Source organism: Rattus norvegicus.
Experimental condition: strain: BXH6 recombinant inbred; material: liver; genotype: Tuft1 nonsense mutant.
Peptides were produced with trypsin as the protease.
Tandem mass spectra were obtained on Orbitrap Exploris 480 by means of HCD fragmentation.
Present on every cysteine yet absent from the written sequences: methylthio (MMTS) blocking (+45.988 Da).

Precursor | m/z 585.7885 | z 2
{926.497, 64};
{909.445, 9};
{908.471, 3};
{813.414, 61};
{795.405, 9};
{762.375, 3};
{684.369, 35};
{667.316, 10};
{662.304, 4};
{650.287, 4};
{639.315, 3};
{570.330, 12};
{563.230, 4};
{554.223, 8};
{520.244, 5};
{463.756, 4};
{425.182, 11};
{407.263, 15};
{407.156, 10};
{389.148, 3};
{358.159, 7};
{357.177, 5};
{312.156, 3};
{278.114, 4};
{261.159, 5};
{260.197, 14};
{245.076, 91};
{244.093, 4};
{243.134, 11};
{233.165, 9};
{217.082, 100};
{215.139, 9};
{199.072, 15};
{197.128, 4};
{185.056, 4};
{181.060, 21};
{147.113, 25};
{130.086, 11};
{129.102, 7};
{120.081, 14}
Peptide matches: {"DELENYFIK": "high, 99%"}
Mods: none
Chemical formula: C54H79N11O18
Calculated mass: 1169.5605 Da
Mass error: +1.7 ppm
Cleavages seen: 7 of 8
Measured neutral mass: 1169.562 Da
Residues the ladder does not order: D1-E2
Fragment matches:
  217.082 a(2)+
  245.076 b(2)+
  926.497 y(7)+
  813.414 y(6)+
  684.369 y(5)+
  147.113 y(1)+
  407.263 y(3)+
  120.081 imm(F)
  260.197 y(2)+
  570.330 y(4)+
  130.086 y(1)-NH3+
  243.134 internal EL
  425.182 internal NYF
  407.156 internal ENY
  795.405 y(6)-H2O+
  233.165 internal FI-CO
  215.139 internal EL-CO
  554.223 internal ENYF
  358.159 b(3)+
  129.102 y(1)-H2O+
  357.177 internal LEN
  261.159 internal FI
  520.244 internal LENY
  244.093 internal EN
  278.114 internal NY
  463.756 y(7)++
  389.148 internal ENY-H2O